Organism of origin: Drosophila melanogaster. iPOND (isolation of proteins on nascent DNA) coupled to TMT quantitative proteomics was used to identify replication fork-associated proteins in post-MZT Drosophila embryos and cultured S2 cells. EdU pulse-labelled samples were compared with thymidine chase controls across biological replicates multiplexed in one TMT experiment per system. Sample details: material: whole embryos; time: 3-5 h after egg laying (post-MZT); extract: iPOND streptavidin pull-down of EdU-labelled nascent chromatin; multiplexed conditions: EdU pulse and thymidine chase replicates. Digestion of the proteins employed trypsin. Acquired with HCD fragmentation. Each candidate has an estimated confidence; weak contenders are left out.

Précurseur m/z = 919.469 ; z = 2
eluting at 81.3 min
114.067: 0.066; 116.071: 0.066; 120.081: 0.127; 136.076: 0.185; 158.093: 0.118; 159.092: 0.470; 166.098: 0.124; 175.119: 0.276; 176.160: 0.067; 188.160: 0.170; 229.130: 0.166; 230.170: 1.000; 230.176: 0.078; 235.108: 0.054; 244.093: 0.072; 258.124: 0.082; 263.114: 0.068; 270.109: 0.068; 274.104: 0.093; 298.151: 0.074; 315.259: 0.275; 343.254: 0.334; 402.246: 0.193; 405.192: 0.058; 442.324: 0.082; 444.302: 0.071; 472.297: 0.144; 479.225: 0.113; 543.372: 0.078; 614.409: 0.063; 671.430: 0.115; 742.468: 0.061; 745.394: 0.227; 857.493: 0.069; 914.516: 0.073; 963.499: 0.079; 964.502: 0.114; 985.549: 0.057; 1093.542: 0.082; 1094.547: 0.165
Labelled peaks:
mz,ion
175.119,y1 +R
402.246,y4 +GVA
1093.542,y10
343.254,b1 +[+229.1629]-L
472.297,b2 +E
745.394,b5 +TGN[+0.9840]
963.499,b7 +FA
158.093,y1-NH3
229.130,y2-NH3
315.259,a1
444.302,a2
258.124,AW internal
274.104,TGN[+0.9840] internal
405.192,FAW internal
120.081,F immonium
159.092,W immonium
230.170,whole tag
Plausible peptides: {"[+229.1629]-LETGN[+0.9840]FAWASEGVAR": "fair, 80%", "anything else": "speculative, 20%"}